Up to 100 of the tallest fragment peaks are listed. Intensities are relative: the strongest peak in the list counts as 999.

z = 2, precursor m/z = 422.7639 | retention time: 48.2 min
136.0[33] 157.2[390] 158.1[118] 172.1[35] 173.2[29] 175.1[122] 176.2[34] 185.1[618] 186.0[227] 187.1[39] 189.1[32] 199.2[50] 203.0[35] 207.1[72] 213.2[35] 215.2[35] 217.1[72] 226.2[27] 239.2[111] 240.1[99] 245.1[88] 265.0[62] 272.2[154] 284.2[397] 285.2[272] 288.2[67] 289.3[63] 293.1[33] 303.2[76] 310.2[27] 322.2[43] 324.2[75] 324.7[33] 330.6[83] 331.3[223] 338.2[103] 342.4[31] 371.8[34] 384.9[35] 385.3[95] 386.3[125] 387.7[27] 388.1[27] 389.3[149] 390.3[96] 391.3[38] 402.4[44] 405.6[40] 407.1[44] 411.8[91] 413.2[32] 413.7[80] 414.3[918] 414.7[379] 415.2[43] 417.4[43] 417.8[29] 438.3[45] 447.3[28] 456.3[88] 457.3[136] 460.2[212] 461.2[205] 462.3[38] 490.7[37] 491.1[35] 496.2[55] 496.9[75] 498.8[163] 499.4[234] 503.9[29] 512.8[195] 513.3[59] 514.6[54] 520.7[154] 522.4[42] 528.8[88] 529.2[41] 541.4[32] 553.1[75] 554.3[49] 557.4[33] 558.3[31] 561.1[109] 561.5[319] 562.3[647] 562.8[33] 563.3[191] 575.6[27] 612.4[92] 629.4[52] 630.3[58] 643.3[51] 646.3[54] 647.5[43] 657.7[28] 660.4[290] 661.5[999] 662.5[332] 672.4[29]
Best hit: ALVTATLR, 99%
Molecular formula: C37H69N11O11 | Theoretical neutral mass: 843.5178 Da | Precursor error: -5.4 ppm | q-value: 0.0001 | Organism: Prymnesium parvum | Observed mass: 843.513 Da
Peaks accounted for: 414.3 is precursor-H2O++, 185.1 is b2+, 284.2 is b3+, 157.2 is a2+, 561.5 is y5+, 660.4 is y6+, 460.2 is y4+, 389.3 is y3+, 175.1 is y1+, 385.3 is b4+, 456.3 is b5+, 288.2 is y2+, 557.4 is b6+

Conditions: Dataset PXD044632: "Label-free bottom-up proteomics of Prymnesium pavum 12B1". Sample source (organism): Prymnesium parvum. Sample details: strain: 12B1; material: lyophilized cell pellet; extract: tryptic peptides (urea/SDS lysate). Digestion: trypsin. MS instrument: Orbitrap Fusion | fragmentation: CID. Expect fragment mass errors of up to 0.5 m/z.